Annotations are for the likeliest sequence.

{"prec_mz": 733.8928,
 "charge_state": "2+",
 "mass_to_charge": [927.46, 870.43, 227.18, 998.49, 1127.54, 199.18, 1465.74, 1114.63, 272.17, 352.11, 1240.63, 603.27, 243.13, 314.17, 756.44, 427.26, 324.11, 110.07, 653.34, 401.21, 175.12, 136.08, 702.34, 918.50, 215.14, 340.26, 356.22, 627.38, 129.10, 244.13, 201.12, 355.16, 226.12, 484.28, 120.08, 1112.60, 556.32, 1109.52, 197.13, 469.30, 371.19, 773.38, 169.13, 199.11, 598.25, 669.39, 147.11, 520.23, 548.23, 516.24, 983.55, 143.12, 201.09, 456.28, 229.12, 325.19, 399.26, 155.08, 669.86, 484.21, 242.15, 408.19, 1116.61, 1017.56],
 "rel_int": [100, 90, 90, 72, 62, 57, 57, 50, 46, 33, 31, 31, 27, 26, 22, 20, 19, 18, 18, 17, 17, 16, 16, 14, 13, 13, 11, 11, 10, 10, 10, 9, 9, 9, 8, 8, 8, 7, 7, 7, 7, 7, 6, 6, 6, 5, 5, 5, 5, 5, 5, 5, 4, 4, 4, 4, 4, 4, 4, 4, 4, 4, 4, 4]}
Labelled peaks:
- 175.12: y1
- 272.17: y2
- 401.21: y3
- 516.24: y4
- 603.27: y5
- 702.34: y6
- 773.38: y7
- 870.43: y8
- 927.46: y9
- 998.49: y10
- 1127.54: y11
- 1240.63: y12
- 227.18: b2
- 340.26: b3
- 469.30: b4
- 1109.52: y11-H2O
- 199.18: a2
- 155.08: internal GP
- 201.09: internal EA
- 215.14: internal IE-CO
- 226.12: internal AGP
- 243.13: internal IE
- 314.17: internal IEA
- 325.19: internal GPAV
- 355.16: internal EAGP
- 356.22: internal LIE
- 371.19: internal IEAG
- 427.26: internal LIEA
Best candidate: LLIEAGPAVSDEPR
How sure: 0.99
Close rivals: n/a
Modifications: none; Calculated mass: 1465.7777 Da; Bond coverage: 12 of 13; Precursor neutral mass: 1465.771 Da; Cleavage: one end was not made by the enzyme; Residues whose order the peaks leave open: none

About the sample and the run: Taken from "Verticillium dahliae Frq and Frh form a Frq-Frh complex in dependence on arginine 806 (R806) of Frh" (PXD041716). Origin (species): Verticillium dahliae JR2. Sample conditions: strain: JR2; material: mycelium; medium: simulated xylem medium; time: 2 days; extract: GFP pull-down eluate. Protease for the digest: trypsin. Measured on Q Exactive HF. Peaks come from MaxQuant's processed lists, in which most multiply charged fragments are given as 1+.